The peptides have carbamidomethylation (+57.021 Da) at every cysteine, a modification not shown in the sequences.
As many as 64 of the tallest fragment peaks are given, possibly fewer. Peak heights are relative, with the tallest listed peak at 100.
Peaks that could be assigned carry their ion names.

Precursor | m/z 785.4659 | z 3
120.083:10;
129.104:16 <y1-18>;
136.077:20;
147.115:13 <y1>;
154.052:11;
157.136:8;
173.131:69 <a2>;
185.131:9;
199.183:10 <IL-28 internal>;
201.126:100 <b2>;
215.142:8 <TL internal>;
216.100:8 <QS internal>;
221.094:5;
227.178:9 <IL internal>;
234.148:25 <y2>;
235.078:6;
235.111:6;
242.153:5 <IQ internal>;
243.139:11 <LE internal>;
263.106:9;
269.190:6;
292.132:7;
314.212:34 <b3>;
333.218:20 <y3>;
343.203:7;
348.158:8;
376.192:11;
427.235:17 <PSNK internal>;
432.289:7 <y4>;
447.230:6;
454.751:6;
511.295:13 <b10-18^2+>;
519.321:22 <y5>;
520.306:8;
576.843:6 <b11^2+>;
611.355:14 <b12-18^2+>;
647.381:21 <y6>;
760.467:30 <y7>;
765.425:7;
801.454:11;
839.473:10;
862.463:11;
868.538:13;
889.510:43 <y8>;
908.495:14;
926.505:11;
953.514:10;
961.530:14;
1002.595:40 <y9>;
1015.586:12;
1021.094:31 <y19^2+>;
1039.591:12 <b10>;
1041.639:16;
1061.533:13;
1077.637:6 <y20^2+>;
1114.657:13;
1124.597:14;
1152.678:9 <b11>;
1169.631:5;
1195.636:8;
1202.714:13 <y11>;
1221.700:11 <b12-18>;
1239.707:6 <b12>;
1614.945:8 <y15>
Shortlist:
1) SILPSNKPTTLSILEIQSVVSK (0.99)
Modifications: none; Bonds covered: 15 of 21; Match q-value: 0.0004; From protein: Chromosomal replication initiator protein DnaA (dnaA, A0AAW9K941); Residues: 343-364; Organism: Carnobacterium maltaromaticum; Residues whose order the peaks leave open: S1-I2, P4-K7, P8-T10

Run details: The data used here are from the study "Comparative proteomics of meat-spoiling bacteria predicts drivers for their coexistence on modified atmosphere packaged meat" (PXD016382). Sample details: material: bacterial cells; medium: meat simulation medium; time: exponential growth phase. Enzyme used for proteolysis: trypsin. MS2 spectra: HCD, acquired on Q Exactive HF-X.